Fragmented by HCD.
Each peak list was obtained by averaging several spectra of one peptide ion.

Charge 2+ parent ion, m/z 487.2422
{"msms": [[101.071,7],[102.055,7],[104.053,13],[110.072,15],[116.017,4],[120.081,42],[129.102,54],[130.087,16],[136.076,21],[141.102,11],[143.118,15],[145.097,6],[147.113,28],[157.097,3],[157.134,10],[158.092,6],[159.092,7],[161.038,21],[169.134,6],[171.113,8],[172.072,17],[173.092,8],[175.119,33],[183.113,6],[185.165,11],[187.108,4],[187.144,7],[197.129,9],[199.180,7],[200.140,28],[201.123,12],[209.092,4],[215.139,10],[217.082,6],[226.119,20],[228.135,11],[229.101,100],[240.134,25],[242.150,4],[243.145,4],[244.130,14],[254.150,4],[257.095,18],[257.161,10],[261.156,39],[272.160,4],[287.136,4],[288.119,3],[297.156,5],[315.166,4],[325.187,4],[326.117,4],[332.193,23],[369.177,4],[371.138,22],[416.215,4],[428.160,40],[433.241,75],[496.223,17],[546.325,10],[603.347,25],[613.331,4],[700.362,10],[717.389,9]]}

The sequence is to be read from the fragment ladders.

The 2+ precursor ion, m/z 487.2422, has neutral mass 972.470 Da.

y fragments, read from the C-terminus, starting with one water and one proton (19.018):
y1 147.113: +128.095 = K
y2 261.156: +114.043 = N
y3 332.193: +71.037 = A
y4 433.241: +101.048 = T
y5 546.325: +113.084 = L/I
y6 603.347: +57.022 = G
y7 717.389: +114.042 = N
From: last y ion; to: whole peptide (MH+); difference: 256.09 = a stretch that the mass alone does not identify

b series from the N-terminal end, starting value H+ (1.007):
b? 257.095: +256.088 = a stretch that the mass alone does not identify
b? 371.138: +114.043 = N
b? 428.160: +57.022 = G

Together the steps give [gap 256.088]NGLTANK, with each open stretch written as its mass. Each L may be isoleucine.

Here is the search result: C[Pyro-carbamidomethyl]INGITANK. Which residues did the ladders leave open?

C[Pyro-carbamidomethyl]I weighs 256.088, for the gap of 256.088.
Total: 972.470 Da calculated, 972.470 Da from the precursor.

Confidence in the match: 0.99
Ion assignments: 147.113: y1, 261.156: y2, 332.193: y3, 433.241: y4, 546.325: y5, 603.347: y6, 717.389: y7, 257.095: b2, 371.138: b3, 428.160: b4, 129.102: y1-H2O, 130.087: y1-NH3, 243.145: y2-H2O, 244.130: y2-NH3, 315.166: y3-NH3, 416.215: y4-NH3, 700.362: y7-NH3, 116.017: a1, 229.101: a2, 143.118: internal GI-CO, 145.097: internal TA-CO, 171.113: internal GI, 172.072: internal NG, 173.092: internal TA, 187.144: internal IT-CO, 197.129: internal IT-H2O, 200.140: internal IN-CO, 215.139: internal IT, 228.135: internal IN, 254.150: internal GIT-H2O, 272.160: internal GIT, 287.136: internal TAN